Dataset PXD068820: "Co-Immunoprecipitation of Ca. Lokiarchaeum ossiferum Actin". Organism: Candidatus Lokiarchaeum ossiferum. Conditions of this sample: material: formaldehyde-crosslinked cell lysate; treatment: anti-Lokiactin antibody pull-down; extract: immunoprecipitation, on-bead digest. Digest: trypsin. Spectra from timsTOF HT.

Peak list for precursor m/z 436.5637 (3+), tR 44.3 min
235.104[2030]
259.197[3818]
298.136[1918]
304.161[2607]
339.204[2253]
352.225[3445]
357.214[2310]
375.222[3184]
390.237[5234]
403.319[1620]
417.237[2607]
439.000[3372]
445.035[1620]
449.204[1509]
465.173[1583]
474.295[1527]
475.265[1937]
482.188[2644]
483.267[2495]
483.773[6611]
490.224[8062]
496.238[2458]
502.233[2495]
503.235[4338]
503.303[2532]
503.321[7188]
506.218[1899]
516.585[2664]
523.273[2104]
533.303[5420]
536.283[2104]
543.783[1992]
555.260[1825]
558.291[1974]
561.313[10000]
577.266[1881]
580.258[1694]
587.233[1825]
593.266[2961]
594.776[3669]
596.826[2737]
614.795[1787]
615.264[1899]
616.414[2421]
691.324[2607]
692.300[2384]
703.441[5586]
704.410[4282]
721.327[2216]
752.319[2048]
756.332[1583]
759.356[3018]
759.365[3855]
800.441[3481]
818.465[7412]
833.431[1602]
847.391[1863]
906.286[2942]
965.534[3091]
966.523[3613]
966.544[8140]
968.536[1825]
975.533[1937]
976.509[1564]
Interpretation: DAGVFDSIIDKK
Conf.: secure, 99%
Other contenders: none found
PTMs: none
Monoisotopic mass: 1306.6769 Da
Precursor mass error: -5.8 ppm
Intensity explained: 34%
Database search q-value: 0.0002
Protein: Dihydromethanophenazine:CoB--CoM heterodisulfide reductase subunit D (NEF87_004857, A0ABY6HYH4)
Taxon: Candidatus Lokiarchaeum
Neutral mass: 1306.669 Da
Ions assigned: 390.237: y3+ | 503.321: y4+ | 616.414: y5+ | 703.441: y6+ | 352.225: y6++ | 818.465: y7+ | 965.534: y8+ | 483.267: y8++ | 561.313: y10++ | 596.826: y11++ | 490.224: b5+ | 692.300: b7+ | 800.441: y7-H2O+ | 357.214: internal IDK | 449.204: internal VFDS